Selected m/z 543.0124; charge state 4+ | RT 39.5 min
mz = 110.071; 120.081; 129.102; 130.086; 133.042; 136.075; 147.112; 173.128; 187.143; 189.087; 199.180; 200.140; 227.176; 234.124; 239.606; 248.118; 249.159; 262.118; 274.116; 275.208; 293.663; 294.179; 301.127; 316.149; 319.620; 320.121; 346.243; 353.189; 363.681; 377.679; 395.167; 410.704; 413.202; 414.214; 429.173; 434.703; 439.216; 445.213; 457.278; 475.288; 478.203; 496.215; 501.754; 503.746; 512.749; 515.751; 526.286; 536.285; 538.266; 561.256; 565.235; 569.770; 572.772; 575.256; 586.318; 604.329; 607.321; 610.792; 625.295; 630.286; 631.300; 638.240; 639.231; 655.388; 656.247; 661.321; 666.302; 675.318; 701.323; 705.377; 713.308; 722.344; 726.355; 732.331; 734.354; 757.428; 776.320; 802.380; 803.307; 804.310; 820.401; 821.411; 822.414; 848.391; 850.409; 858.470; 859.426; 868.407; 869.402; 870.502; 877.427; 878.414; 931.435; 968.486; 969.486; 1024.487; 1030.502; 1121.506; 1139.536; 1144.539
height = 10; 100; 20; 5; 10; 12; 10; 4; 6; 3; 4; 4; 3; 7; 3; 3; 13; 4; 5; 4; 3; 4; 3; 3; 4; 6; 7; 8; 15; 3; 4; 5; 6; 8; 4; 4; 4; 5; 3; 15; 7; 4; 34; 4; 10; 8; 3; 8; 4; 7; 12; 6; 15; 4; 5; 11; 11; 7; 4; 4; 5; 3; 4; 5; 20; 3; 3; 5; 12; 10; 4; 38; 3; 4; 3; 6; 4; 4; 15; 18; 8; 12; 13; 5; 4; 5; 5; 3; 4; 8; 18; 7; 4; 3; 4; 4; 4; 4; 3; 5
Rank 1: unassigned
Measured neutral mass: 2168.020 Da

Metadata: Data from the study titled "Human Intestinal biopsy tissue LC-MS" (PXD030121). The sample originates from Homo sapiens. Conditions of this sample: material: colon biopsy tissue; clinical group: severe ulcerative colitis; treatment: none (no infliximab history). Proteolysis was carried out with trypsin. Spectra were recorded on Orbitrap Exploris 480 using HCD fragmentation.